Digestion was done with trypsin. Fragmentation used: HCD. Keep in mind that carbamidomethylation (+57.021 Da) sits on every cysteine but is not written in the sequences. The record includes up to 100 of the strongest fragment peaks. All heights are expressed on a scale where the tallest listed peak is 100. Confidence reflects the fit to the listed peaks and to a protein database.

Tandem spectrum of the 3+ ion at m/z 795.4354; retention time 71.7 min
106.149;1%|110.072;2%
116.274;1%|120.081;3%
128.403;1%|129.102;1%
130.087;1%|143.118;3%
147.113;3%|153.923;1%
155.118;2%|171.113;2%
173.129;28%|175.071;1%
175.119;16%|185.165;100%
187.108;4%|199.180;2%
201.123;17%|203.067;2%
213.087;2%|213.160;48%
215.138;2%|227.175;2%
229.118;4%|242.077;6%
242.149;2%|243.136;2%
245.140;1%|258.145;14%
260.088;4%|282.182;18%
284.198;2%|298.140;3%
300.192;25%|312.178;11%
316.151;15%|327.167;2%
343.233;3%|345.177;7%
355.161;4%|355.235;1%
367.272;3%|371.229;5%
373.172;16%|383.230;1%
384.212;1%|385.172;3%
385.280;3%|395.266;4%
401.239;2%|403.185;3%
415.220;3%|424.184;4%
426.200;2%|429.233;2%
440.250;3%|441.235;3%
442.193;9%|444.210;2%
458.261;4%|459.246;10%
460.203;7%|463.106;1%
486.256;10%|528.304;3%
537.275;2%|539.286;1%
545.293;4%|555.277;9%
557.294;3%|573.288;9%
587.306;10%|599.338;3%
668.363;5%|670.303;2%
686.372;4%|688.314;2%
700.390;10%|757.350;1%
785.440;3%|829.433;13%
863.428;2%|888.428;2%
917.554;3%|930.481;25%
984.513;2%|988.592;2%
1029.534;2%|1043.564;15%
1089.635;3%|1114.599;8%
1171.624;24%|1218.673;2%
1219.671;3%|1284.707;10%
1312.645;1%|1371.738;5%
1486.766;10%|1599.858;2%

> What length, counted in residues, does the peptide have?
The peptide is 22 residues long.

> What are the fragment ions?
175.119 (y1), 312.178 (y2), 459.246 (y3), 587.306 (y4), 700.390 (y5), 829.433 (y6), 415.220 (y6++), 930.481 (y7), 1043.564 (y8), 1114.599 (y9), 1171.624 (y10), 1284.707 (y11), 1371.738 (y12), 686.372 (y12++), 1486.766 (y13), 1599.858 (y14), 213.160 (b2), 300.192 (b3), 528.304 (b5), 785.440 (b8), 441.235 (y3-H2O), 282.182 (b3-H2O), 395.266 (b4-H2O), 185.165 (a2), 143.118 (int(GL-CO)), 171.113 (int(GL)), 173.129 (int(SL-CO)), 175.071 (int(DS-CO)), 187.108 (int(VS)), 199.180 (int(LL-CO)), 201.123 (int(SL)), 203.067 (int(DS)), 215.138 (int(LT)), 227.175 (int(LL)), 229.118 (int(LD)), 242.077 (int(DSG-H2O)), 242.149 (int(LQ)), 243.136 (int(EL)), 258.145 (int(SGL)), 260.088 (int(DSG)), 284.198 (int(GLL)), 298.140 (int(SLD-H2O)), 316.151 (int(SLD)), 355.235 (int(LGAL)), 371.229 (int(SGLL)), 373.172 (int(LDSG)), 403.185 (int(SLDS)), 429.233 (int(LLN(+0.98)S)), 110.072 (imm(H)), 120.081 (imm(F))

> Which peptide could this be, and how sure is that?
  LVSLDSGLLN(+0.98)SLGALTELQFHR [99%]

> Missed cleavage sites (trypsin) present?
Count: 0.

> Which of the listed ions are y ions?
y1, y2, y3, y4, y5, y6, y7, y8, y9, y10, y11, y12, y13 and y14.